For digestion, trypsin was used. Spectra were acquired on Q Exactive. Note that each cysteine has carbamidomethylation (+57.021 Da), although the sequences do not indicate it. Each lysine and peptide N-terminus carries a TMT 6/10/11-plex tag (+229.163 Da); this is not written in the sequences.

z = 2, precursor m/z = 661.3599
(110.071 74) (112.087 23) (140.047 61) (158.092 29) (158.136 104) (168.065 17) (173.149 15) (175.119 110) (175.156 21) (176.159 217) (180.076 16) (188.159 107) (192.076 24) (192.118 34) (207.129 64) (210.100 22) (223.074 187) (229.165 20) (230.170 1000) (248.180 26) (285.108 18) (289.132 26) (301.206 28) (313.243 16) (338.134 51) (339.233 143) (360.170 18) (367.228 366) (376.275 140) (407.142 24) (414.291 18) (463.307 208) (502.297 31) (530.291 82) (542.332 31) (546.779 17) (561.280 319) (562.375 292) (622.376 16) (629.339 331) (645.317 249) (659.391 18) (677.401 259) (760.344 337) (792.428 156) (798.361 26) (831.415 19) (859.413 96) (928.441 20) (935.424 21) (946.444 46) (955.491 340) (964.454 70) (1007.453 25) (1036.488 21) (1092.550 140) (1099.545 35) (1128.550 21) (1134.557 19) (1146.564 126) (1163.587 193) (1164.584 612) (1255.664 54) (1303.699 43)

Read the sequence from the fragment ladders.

Precursor: m/z 661.3599; charge: 2+; neutral mass: 1320.705 Da.

y ladder (C-terminus first), start = water + proton (19.018):
y1 376.275: +357.257 = K(+229.16)
y2 463.307: +87.032 = S
y3 562.375: +99.068 = V
y4 677.401: +115.026 = D
y5 792.428: +115.027 = D
y6 955.491: +163.063 = Y
From the last y ion up to MH+: 366.22 = H with the terminal +229.16

Start at 1.007 (a proton) and follow the b series from the N-terminus:
b1 367.228: +366.221 = H with the terminal +229.16
b2 530.291: +163.063 = Y
b3 645.317: +115.026 = D
b4 760.344: +115.027 = D
b5 859.413: +99.069 = V
b6 946.444: +87.031 = S
From the last b ion to the whole peptide (MH+ - H2O): 357.26 = K(+229.16)

Spectrum assigned to HYDDVSK (calc. 1320.708 Da).

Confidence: very strong
Peaks accounted for: 110.071 (immonium H), 230.170 (tag ion), 339.233 (a(1)), 367.228 (b(1)), 376.275 (y(1)), 463.307 (y(2)), 502.297 (a(2)), 530.291 (b(2)), 562.375 (y(3)), 645.317 (b(3)), 659.391 (y(4)-H2O), 677.401 (y(4)), 760.344 (b(4)), 792.428 (y(5)), 831.415 (a(5)), 859.413 (b(5)), 928.441 (b(6)-H2O), 946.444 (b(6)), 955.491 (y(6))